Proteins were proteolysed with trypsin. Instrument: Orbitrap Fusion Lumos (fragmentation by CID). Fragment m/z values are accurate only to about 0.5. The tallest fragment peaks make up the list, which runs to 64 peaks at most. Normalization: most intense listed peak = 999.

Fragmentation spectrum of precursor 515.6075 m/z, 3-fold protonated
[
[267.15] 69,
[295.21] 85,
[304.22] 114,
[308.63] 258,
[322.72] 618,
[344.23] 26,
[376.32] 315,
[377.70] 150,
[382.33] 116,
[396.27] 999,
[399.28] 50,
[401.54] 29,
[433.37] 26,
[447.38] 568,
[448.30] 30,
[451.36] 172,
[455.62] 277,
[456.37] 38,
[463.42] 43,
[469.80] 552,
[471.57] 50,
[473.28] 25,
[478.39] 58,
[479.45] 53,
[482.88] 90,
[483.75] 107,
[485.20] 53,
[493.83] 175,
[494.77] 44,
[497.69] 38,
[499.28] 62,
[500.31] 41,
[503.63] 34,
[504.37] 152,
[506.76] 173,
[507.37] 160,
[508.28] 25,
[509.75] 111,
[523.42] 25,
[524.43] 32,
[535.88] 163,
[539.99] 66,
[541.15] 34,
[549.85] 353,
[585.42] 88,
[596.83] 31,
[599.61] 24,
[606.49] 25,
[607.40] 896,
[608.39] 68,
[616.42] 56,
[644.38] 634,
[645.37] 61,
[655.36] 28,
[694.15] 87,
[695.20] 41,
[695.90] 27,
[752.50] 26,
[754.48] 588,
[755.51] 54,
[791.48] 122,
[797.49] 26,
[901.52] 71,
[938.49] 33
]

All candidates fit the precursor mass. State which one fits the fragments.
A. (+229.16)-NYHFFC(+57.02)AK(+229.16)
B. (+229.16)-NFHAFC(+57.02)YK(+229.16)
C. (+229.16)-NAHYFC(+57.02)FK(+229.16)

Option: A; peptide: (+229.16)-NYHFFC(+57.02)AK(+229.16).

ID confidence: firm, 99%
Marked peaks: 304.22 [y3^2], 322.72 [b3^2], 344.23 [b1], 376.32 [y1], 377.70 [y4^2], 396.27 [b4^2], 447.38 [y2], 448.30 [y2+i], 451.36 [y5^2], 469.80 [b5^2], 507.37 [b2], 508.28 [b2+i], 509.75 [precursor-H2O^3], 549.85 [b6^2], 585.42 [b7^2], 607.40 [y3], 608.39 [y3+i], 616.42 [a3], 644.38 [b3], 645.37 [b3+i], 754.48 [y4], 755.51 [y4+i], 791.48 [b4], 901.52 [y5], 938.49 [b5]